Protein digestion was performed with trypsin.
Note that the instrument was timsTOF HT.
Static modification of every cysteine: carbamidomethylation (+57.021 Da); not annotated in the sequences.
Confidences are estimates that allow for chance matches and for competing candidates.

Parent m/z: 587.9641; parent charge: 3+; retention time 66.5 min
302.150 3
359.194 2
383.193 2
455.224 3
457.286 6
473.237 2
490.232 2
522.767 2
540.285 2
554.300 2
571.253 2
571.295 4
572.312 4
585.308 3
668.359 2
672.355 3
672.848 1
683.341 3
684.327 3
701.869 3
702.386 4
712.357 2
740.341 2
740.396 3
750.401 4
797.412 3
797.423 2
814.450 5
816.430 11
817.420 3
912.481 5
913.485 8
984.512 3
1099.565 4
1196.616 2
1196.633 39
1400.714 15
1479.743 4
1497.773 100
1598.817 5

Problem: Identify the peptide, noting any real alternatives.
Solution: YTPGFPGDLIEDGPKR
Reliability: confident, 99%
Other contenders: none close

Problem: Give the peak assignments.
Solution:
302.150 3 int. PGF
359.194 2 none
383.193 2 int. PGDL
455.224 3 none
457.286 6 y4
473.237 2 none
490.232 2 none
522.767 2 none
540.285 2 none
554.300 2 y5-18
571.253 2 int. PGFPGD
571.295 4 none
572.312 4 y5
585.308 3 none
668.359 2 none
672.355 3 y12^2
672.848 1 none
683.341 3 y6-18
684.327 3 y6-17
701.869 3 none
702.386 4 none
712.357 2 none
740.341 2 none
740.396 3 y14-18^2
750.401 4 none
797.412 3 y7-17
797.423 2 none
814.450 5 y7
816.430 11 none
817.420 3 none
912.481 5 none
913.485 8 none
984.512 3 none
1099.565 4 y10
1196.616 2 none
1196.633 39 y11
1400.714 15 y13
1479.743 4 y14-18
1497.773 100 y14
1598.817 5 y15

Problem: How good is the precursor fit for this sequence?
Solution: Error in ppm: -1.6 (calculated m/z 587.9651).

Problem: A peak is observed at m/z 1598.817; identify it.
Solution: What appears at m/z 1598.817 is y15, namely the last 15 residues (TPGFPGDLIEDGPKR), charge 1+.

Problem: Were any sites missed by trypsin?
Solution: 1, after K15.